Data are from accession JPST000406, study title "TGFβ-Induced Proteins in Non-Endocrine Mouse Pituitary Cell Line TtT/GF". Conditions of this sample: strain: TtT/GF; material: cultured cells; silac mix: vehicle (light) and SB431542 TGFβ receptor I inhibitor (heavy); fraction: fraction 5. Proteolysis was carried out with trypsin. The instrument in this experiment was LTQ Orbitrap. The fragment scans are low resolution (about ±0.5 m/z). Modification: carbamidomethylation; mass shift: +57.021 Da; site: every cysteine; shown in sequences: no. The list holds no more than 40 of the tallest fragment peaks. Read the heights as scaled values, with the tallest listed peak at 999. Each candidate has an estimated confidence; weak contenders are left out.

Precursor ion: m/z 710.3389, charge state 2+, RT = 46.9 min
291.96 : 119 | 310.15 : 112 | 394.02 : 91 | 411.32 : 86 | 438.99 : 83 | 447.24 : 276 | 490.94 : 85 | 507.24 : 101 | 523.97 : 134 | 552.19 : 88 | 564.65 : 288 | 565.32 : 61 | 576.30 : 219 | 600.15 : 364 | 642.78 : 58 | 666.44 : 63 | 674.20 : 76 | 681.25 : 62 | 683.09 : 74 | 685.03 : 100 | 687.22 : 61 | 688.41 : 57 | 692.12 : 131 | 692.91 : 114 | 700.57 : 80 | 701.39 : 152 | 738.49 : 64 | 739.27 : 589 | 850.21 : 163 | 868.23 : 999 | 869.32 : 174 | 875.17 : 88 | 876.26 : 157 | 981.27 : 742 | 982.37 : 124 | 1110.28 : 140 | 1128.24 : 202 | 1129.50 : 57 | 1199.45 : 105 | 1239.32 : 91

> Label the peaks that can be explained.
b3 (291.96), y2 (310.15), b4 (438.99), y3 (447.24), b5 (552.19), y8++ (564.65), y4 (576.30), y9++ (600.15), b6 (681.25), p-H2O++ (701.39), y5 (739.27), y6-H2O (850.21), y6 (868.23), y6 isotope (869.32), y7 (981.27), y7 isotope (982.37), b9 (1110.28), y8 (1128.24), y9 (1199.45), b10 (1239.32)

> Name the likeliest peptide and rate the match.
GYAFIEYEHER(+6), probability 99%